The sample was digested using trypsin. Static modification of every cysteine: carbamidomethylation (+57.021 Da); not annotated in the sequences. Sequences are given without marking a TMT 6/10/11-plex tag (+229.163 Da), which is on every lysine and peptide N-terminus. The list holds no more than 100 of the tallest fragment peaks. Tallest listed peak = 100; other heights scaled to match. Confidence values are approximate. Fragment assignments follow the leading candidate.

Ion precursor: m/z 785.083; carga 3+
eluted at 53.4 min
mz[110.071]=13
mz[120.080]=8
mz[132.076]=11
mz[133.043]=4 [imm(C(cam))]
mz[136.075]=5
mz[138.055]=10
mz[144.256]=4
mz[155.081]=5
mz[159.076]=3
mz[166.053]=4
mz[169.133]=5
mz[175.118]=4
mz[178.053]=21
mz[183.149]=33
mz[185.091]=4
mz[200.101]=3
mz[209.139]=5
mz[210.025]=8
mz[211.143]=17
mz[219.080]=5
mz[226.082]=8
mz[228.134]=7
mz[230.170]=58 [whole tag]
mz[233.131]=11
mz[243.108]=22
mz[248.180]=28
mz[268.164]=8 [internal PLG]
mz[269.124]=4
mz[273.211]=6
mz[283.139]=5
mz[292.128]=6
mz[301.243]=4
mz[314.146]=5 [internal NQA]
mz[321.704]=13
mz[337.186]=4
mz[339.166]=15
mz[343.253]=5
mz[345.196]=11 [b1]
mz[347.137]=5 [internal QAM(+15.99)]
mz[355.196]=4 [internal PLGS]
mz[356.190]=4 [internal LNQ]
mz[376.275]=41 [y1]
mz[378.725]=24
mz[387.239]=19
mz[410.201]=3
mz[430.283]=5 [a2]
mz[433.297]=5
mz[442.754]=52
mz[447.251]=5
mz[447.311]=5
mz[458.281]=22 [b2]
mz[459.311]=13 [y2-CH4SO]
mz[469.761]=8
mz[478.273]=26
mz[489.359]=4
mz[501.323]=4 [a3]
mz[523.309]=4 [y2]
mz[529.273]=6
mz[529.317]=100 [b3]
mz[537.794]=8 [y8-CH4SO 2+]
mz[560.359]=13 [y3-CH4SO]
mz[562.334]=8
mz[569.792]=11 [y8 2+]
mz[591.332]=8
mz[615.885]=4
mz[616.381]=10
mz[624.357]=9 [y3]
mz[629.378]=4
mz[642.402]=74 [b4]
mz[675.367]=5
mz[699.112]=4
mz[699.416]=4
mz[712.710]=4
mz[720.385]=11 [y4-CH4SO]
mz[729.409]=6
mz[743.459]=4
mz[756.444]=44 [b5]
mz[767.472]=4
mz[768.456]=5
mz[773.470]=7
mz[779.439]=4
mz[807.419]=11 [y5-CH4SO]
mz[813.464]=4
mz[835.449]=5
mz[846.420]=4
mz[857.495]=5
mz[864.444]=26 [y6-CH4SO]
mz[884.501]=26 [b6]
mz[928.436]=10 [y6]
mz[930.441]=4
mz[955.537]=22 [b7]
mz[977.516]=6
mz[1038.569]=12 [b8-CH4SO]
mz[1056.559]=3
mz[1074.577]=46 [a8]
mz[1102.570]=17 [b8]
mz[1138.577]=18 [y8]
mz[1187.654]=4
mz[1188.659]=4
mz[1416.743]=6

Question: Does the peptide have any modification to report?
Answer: Yes, it is modified: oxidation on M8 and oxidation on M16.

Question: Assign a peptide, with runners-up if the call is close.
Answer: DLALNQAM(+15.99)IPLGSCTM(+15.99)K, probability 0.99

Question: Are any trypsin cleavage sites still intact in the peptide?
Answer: Zero missed sites.

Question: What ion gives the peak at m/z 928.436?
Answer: Assignment for m/z 928.436: y6, i.e. the last 6 residues (GSCTMK), charge 1+.

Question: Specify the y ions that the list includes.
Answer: y1, y2, y3, y6 and y8.

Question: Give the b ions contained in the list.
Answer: b1, b2, b3, b4, b5, b6, b7 and b8.